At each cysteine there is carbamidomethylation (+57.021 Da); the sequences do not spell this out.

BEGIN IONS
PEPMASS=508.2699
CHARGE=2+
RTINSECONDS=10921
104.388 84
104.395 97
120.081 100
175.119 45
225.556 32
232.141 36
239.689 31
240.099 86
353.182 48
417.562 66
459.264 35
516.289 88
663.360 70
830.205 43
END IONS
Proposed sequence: [-17.0265]-QQLFGNIGR
Certainty: confident, 99%
Elemental formula: C45H70N14O13; Precursor error: +0.6 ppm; Bond coverage: 6 of 8; Source protein: Catalase (katA, P0A324); Species: Bordetella bronchiseptica; Order not shown by the fragments: Q1-Q2, N6-I7
Peak assignments: imm(F) 120.081; y1 175.119; y2 232.141; b2 240.099; b3 353.182; y4 459.264; y5 516.289; y6 663.360

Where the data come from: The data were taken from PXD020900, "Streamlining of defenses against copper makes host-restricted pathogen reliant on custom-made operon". organism=Bordetella bronchiseptica. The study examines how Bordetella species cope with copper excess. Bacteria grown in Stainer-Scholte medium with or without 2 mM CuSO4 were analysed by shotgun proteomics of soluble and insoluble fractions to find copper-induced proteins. Sample conditions: material: cells; medium: Stainer-Scholte medium. The sample was digested using trypsin. The mass spectrometer was Q Exactive.